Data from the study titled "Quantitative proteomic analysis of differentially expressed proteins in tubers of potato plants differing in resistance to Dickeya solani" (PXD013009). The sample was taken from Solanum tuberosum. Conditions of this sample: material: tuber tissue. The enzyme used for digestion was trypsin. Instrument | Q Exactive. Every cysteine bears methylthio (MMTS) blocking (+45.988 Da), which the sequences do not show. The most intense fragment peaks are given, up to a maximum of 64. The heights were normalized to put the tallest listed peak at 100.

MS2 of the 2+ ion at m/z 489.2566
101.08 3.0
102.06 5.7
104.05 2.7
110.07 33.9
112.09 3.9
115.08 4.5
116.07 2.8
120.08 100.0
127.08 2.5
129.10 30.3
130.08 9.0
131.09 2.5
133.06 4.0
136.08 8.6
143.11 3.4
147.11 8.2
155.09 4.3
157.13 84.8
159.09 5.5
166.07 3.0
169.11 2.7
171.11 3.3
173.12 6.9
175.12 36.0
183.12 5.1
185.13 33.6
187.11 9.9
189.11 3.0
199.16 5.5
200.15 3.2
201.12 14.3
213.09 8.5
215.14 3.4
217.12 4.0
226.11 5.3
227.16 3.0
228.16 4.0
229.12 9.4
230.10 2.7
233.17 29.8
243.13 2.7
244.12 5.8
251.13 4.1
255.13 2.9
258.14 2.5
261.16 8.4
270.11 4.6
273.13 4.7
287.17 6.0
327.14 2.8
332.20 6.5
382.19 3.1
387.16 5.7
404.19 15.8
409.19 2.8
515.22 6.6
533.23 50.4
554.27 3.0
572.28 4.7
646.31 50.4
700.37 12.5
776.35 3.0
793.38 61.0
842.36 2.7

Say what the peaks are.
120.08 immonium F, 157.13 a2, 793.38 y6, 533.23 y4, 646.31 y5, 175.12 y1, 185.13 b2, 233.17 internal LF-28, 404.19 y3, 261.16 internal LF, 515.22 y4-18, 332.20 b3, 102.06 immonium E, 387.16 y3-17, 776.35 y6-17, 243.13 internal LE

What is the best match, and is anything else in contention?
1. ALFLENDR (very high)